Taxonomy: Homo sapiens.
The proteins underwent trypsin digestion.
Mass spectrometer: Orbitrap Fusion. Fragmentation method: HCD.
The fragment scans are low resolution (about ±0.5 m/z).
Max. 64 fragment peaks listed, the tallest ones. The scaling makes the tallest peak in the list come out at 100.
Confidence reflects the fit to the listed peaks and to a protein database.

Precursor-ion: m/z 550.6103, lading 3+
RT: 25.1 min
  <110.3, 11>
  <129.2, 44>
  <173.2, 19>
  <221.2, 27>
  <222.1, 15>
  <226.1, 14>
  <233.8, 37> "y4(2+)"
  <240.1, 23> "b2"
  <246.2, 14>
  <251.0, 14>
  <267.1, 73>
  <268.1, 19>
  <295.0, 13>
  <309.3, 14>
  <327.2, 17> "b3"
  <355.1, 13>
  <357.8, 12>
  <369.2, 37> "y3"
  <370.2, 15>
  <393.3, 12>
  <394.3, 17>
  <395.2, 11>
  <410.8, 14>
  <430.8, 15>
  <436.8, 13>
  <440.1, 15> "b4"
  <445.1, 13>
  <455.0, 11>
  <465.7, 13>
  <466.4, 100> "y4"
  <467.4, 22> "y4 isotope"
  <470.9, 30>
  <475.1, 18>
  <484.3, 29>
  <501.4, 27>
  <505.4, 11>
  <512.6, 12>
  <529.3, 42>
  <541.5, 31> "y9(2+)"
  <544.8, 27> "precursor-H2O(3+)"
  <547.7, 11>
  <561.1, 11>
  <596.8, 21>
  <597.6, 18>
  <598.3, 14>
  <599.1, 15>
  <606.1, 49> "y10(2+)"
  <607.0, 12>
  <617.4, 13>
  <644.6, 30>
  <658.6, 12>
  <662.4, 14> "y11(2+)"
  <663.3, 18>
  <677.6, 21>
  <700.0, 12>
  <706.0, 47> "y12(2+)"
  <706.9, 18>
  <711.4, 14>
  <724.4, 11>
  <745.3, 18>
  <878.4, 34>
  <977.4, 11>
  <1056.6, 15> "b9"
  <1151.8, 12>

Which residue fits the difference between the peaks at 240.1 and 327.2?
The interval measures 87.1 and matches serine (S), residue mass 87.0.

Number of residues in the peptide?
14 residues long.

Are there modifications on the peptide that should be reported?
Yes, specifically cyclisation to pyroglutamate on the N-terminus.

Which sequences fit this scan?
[-17.0265]-QQSIEDKEDKPPPR [0.99]

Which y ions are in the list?
y3, y4, y9, y10, y11 and y12.

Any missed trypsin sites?
1 (after K7).